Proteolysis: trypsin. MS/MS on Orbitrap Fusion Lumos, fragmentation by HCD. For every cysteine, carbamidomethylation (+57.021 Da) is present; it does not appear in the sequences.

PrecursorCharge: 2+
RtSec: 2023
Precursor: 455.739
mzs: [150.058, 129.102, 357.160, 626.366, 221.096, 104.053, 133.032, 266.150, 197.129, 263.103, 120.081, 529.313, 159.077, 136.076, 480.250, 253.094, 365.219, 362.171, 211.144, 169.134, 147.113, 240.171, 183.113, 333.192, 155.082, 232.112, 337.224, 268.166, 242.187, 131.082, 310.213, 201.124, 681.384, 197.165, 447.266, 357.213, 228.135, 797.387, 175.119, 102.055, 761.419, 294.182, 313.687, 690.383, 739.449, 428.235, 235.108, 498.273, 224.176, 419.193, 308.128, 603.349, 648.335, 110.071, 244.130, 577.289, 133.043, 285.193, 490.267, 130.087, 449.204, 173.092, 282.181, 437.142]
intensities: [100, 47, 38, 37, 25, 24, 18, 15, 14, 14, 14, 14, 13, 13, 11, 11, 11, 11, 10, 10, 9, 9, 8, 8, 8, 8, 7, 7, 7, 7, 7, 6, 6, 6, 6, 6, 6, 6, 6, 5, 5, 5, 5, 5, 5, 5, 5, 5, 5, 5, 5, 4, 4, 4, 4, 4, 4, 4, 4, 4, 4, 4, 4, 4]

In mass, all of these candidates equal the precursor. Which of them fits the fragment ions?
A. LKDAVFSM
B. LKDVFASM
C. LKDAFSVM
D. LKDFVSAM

Answer: D
The matched b and y ions number 5 for A, 7 for B, 5 for C and 9 for D.

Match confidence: 0.99
Peak annotations: [(150.058, "y1"), (221.096, "y2"), (308.128, "y3"), (797.387, "y7"), (242.187, "b2"), (357.213, "b3"), (603.349, "b5"), (690.383, "b6"), (761.419, "b7"), (224.176, "b2-H2O"), (244.130, "b4-NH3^2"), (362.171, "int DFV"), (449.204, "int DFVS"), (490.267, "int KDFV"), (104.053, "M immonium"), (120.081, "F immonium")]